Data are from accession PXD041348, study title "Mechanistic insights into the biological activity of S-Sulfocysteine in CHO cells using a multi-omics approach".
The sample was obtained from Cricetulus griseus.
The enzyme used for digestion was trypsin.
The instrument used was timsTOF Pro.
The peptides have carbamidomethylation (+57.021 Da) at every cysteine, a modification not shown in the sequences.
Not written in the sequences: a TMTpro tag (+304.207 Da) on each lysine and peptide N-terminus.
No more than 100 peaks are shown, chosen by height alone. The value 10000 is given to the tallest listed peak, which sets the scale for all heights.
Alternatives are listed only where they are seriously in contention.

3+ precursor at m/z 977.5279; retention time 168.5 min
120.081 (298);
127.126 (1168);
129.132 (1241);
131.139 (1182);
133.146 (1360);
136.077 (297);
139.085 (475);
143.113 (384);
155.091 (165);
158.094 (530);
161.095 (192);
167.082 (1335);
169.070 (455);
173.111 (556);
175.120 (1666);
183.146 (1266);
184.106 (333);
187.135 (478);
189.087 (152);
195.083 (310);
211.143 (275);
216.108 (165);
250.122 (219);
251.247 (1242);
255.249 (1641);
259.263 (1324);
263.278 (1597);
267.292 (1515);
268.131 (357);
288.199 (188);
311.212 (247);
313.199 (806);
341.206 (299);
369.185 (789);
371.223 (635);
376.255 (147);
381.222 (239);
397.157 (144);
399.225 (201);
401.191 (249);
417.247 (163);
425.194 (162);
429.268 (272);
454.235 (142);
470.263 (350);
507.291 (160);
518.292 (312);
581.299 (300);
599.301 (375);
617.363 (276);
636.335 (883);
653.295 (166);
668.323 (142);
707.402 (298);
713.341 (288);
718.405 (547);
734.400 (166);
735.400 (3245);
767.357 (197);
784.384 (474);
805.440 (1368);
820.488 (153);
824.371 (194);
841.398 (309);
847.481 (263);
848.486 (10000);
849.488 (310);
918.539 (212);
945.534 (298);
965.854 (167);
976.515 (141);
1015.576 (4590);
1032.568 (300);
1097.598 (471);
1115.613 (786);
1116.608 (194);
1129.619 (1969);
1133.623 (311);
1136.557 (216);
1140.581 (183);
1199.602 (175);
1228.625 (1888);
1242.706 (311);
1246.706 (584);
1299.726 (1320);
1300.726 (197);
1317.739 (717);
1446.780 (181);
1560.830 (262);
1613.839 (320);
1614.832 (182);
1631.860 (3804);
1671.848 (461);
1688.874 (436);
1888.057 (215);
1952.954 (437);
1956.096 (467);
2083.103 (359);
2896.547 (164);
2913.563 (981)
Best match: AMEVIPSTLAENAGLNPISTVTELR [near certain, 99%]
Chemical formula: C121[13C]7H217N31[15N]2O42S; Theoretical neutral mass: 2929.5755 Da; Precursor error: -4.7 ppm; Explained intensity: 62%; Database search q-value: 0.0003; Measured neutral mass: 2929.562 Da; Termini: one end was not made by the enzyme
Fragment ions:
reporter: 127.126
reporter: 129.132
reporter: 131.139
reporter: 133.146
y1-NH3: 158.094
y1: 175.120
int. ST: 189.087
int. IP: 211.143
y2: 288.199
b1: 376.255
int. IPST: 399.225
y3: 417.247
int. PSTLA: 470.263
b2: 507.291
y4: 518.292
int. PSTLAE: 599.301
y5: 617.363
b3: 636.335
a4: 707.402
y6: 718.405
y14-NH3++: 734.400
b4: 735.400
y7: 805.440
a5: 820.488
b5: 848.486
b5 iso1: 849.488
b6: 945.534
y9: 1015.576
b7: 1032.568
b8-H2O: 1115.613
b8-H2O iso1: 1116.608
y10: 1129.619
b8: 1133.623
y11: 1242.706
b9: 1246.706
y12: 1299.726
y12 iso1: 1300.726
b10: 1317.739
b11: 1446.780
b12: 1560.830
y15: 1613.839
y15 iso1: 1614.832
b13: 1631.860
b14-NH3: 1671.848
b14: 1688.874
y20: 2083.103